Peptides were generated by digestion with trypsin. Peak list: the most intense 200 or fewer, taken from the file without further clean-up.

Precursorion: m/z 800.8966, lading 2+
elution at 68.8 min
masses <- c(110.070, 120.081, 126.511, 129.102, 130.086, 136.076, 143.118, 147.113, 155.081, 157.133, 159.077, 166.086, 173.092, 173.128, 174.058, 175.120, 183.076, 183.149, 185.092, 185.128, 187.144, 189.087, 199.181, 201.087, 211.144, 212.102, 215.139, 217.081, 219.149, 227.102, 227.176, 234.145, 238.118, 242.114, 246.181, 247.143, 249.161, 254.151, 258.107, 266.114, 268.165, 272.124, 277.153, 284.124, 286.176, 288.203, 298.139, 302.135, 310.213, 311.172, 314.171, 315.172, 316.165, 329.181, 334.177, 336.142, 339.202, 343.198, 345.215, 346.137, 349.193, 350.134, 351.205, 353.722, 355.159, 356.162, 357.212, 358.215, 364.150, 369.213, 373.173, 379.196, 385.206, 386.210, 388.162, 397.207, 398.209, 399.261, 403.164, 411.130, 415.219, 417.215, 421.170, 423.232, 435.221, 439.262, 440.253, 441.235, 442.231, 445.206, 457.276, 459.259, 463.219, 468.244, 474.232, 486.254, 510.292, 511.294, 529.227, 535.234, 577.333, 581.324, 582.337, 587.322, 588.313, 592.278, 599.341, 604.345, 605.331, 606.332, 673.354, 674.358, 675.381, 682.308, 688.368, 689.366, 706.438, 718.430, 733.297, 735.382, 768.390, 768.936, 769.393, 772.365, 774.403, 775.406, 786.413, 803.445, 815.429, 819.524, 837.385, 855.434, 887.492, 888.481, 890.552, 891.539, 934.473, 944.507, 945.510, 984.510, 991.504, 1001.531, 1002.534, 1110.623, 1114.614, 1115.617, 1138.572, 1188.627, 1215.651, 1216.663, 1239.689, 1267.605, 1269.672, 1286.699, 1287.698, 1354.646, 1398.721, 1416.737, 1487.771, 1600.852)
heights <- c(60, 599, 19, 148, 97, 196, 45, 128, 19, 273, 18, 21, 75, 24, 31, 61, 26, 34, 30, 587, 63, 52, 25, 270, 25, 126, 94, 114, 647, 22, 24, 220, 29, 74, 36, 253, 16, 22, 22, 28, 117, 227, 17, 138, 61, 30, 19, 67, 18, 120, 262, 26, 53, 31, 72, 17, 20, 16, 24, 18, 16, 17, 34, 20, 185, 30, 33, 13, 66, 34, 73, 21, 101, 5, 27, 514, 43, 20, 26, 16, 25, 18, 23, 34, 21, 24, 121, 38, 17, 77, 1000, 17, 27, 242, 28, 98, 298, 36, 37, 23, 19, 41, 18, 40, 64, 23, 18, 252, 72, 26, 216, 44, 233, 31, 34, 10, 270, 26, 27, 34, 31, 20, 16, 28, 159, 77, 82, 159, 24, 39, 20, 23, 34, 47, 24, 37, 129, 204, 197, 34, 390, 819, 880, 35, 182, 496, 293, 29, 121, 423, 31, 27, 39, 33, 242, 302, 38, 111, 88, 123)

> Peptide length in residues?
Peptide length = 14 residues.

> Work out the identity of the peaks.
mz,ion
147.113,y1 +K
246.181,y2 +V
457.276,y4 +PN
604.345,y5 +F
675.381,y6 +A
803.445,y7 +Q
934.473,y8 +M
991.504,y9 +G
1138.572,y10 +F
1267.605,y11 +E
1354.646,y12 +S
247.143,b2 +FV
334.177,b3 +S
463.219,b4 +E
129.102,y1-H2O
130.086,y1-NH3
343.198,y3-NH3
440.253,y4-NH3
587.322,y5-NH3
786.413,y7-NH3
316.165,b3-H2O
445.206,b4-H2O
592.278,b5-H2O
219.149,a2
435.221,a4
311.172,int(PNV)
346.137,int(SEF-H2O)
364.150,int(SEF)
388.162,int(GMQA)
421.170,int(SEFG)
120.081,Imm-F

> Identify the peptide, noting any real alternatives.
FVSEFGMQAFPNVK, 99%
Another precursor seems to contribute: IAEATLGGLTYLYSK, 2+, precursor 800.43. Ions: b2 185.128, y2 234.145, b3 314.171, b4 385.206, y3 397.207, b5 486.254, y4 510.292, b6 599.341, y5 673.354, y6 774.403, y7 887.492, y8 944.507, y9 1001.531, y10 1114.614, y12 1286.699